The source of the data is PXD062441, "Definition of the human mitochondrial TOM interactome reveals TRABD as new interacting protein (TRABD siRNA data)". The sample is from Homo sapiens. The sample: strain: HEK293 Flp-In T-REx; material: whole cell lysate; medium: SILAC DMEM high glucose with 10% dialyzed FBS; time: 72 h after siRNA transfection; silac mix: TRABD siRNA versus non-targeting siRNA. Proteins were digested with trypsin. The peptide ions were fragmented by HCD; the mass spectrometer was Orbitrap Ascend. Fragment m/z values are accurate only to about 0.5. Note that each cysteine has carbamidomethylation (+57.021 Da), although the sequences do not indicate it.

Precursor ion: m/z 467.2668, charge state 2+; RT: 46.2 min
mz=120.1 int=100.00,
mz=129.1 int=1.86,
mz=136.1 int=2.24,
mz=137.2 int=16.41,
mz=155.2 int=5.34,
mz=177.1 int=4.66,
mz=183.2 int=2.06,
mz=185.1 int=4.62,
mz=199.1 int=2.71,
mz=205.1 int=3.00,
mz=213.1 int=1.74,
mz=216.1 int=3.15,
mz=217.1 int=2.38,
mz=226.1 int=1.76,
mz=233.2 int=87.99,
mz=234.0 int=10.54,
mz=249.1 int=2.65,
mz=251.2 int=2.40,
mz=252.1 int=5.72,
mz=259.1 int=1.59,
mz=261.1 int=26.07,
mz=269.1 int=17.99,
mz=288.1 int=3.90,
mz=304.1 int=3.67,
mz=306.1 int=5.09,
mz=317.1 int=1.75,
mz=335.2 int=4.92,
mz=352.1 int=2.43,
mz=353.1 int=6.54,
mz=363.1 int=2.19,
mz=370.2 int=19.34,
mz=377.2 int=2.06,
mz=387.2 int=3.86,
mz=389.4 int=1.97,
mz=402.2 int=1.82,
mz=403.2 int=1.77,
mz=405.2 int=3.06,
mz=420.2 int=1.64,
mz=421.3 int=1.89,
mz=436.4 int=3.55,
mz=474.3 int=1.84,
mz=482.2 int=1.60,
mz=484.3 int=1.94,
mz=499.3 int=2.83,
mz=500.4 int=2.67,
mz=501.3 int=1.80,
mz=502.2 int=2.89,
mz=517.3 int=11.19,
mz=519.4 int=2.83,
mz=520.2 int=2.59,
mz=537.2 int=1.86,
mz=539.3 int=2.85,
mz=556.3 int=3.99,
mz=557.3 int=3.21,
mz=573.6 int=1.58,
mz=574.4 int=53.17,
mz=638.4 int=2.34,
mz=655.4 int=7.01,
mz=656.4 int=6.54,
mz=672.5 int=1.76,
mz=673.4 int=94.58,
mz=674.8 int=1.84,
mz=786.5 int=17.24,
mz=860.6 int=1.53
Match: FLVGFTNK[Label:13C(6)15N(2)]
P(correct): 99%
Mods: a heavy SILAC label on K8 | Chemical formula: C39[13C]6H68N8[15N]2O11 | Calculated monoisotopic mass: 932.5211 Da | Precursor mass error: -2.2 ppm | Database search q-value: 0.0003 | Source protein: Translocon-associated protein subunit alpha (SSR1, P43307) | Organism: Homo sapiens | Order taken from the database: none
Annotated peaks: 673.4: y6; 233.2: a2; 574.4: y5; 261.1: b2; 370.2: y3; 269.1: y2; 786.5: y7; 137.2: y1-H2O; 517.3: y4; 655.4: y6-H2O; 353.1: y3-NH3; 252.1: y2-NH3; 155.2: y1; 556.3: y5-H2O; 499.3: y4-H2O; 251.2: y2-H2O